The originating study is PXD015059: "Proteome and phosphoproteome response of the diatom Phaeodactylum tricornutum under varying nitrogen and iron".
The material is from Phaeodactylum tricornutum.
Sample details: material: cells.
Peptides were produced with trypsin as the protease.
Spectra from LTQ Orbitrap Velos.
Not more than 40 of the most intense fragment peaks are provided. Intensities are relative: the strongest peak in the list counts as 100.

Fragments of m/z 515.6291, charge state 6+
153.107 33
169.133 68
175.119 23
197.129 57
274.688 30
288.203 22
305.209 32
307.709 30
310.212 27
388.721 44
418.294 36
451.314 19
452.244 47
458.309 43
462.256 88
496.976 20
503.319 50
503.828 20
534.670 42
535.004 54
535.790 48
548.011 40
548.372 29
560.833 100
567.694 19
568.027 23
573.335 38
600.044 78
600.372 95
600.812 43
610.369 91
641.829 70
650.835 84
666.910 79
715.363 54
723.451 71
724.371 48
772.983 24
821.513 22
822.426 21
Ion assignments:
y(1) +R	175.119
y(2) +I	288.203
y(4) +GI	458.309
y(5) +D	573.335
y(6)^2+ +K(+304.21)	503.319
y(7)^2+ +D	560.833
y(8)^2+ +V	610.369
y(9)^2+ +L	666.910
y(10)^2+ +I	723.451
y(11)^2+ +V	772.983
y(12)^2+ +P	821.513
y(12)^3+	548.011
b(4)^2+	388.721
b(5)^2+ +F	462.256
b(6)^2+ +F	535.790
b(8)^2+ +ET	650.835
b(9)^2+ +F	724.371
b(11)^2+ +PV	822.426
b(8)-H2O^2+	641.829
b(9)-H2O^2+	715.363
int. PV-CO	169.133
int. PV	197.129
int. PVI	310.212
Top candidate: (+304.21)-RM(+15.99)PAFFETFPVILVDK(+304.21)DGIIR
Probability: 99%
Other contenders: none in contention
Modifications: an iTRAQ 8-plex tag on the N-terminus, oxidation on M2 and an iTRAQ 8-plex tag on K16
Error: -3.1 ppm
Share of listed intensity explained: 65%
Backbone bonds with an ion: 15 of 20
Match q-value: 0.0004
Organism: Phaeodactylum tricornutum